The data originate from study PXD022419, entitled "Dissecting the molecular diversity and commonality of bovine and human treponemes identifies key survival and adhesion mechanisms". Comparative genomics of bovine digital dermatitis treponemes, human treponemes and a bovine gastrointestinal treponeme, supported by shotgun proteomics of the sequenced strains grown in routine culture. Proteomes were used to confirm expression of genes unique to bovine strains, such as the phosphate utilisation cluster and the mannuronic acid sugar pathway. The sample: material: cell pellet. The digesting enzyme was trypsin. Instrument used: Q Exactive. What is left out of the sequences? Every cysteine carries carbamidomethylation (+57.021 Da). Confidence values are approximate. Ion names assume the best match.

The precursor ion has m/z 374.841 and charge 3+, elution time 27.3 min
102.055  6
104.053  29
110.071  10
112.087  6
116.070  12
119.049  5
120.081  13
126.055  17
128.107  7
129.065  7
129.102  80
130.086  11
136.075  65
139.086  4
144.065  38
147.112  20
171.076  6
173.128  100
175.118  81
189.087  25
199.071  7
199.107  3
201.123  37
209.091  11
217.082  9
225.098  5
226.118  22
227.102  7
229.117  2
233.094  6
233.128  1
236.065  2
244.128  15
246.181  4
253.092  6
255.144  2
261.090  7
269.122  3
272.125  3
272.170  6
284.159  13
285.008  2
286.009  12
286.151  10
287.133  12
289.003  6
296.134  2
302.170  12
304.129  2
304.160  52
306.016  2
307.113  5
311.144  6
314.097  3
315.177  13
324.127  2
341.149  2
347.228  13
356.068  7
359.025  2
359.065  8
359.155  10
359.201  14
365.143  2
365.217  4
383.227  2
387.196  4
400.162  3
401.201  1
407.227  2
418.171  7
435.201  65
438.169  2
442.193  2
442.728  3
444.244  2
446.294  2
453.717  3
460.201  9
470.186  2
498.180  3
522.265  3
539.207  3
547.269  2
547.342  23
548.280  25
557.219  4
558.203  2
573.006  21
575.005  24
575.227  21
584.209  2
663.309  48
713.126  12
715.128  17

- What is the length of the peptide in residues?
  Length: 9 residues.

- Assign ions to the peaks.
  175.12	y1 +R
304.16	y2 +E
435.20	y3 +M
548.28	y4 +I
663.31	y5 +D
453.72	y7(2+) +DK
217.08	b2 +DT
460.20	b4 +DK
575.23	b5 +D
286.15	y2-18
287.13	y2-17
418.17	y3-17
387.20	y6-18(2+)
199.07	b2-18
314.10	b3-18
442.19	b4-18
557.22	b5-18
558.20	b5-17
189.09	a2
359.16	internal-DKD
102.06	immonium E
104.05	immonium M
112.09	immonium R-17

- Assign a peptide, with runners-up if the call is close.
  DTDKDIMER, probability 0.99

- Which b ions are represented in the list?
  b2, b4 and b5.

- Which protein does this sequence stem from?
  Isoleucine--tRNA ligase (ileS, A0AA87NP28, Treponema medium), residues 407 to 415.